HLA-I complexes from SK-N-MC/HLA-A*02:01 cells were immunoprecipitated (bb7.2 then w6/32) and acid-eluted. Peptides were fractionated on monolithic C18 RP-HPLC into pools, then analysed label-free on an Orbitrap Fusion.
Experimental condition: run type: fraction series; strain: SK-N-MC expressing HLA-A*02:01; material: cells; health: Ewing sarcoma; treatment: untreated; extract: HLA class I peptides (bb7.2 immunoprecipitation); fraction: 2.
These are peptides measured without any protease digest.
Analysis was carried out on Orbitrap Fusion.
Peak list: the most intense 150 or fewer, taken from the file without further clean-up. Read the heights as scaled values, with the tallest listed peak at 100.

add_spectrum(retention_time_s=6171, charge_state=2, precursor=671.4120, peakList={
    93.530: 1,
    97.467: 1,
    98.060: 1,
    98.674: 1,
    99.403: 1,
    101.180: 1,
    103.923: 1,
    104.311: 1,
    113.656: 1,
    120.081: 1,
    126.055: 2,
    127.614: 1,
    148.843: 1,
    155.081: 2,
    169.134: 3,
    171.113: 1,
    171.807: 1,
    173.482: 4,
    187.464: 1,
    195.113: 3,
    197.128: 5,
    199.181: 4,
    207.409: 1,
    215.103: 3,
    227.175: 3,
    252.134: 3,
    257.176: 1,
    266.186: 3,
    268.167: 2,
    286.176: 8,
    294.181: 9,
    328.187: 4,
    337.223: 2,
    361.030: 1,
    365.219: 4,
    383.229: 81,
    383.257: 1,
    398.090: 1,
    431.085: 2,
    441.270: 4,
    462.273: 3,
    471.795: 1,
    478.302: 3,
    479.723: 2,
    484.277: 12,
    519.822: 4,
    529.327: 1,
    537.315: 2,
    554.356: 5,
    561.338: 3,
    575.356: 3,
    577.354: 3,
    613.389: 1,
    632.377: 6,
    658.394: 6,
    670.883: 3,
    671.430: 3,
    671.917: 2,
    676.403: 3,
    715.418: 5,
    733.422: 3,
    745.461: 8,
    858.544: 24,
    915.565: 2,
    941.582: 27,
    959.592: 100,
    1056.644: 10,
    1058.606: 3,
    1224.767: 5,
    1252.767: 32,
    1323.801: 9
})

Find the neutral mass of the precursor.
The value is 1340.809 Da, the product of (m/z − 1.00728) and 2.

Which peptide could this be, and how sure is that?
LLGPPPGLLTPPVA
Conf.: confident, 99%

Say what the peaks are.
internal-GP (155.081), internal-PV-CO (169.134), y2-H2O (171.113), internal-PP (195.113), internal-PV (197.128), a2 (199.181), b2 (227.175), internal-GPP (252.134), b3-H2O (266.186), y3-H2O (268.167), y3 (286.176), internal-PPV (294.181), y4-H2O (365.219), y4 (383.229), internal-PPPGL (462.273), b5 (478.302), y5 (484.277), b6 (575.356), b7 (632.377), b8 (745.461), b9 (858.544), b10-H2O (941.582), b10 (959.592), b11 (1056.644), a13 (1224.767), b13 (1252.767)

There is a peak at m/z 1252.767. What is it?
The peak at m/z 1252.767 is assigned to b13, which represents the first 13 residues (LLGPPPGLLTPPV), charge 1+.

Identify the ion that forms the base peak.
The ion b10 accounts for m/z 959.592: the first 10 residues (LLGPPPGLLT), charge 1+.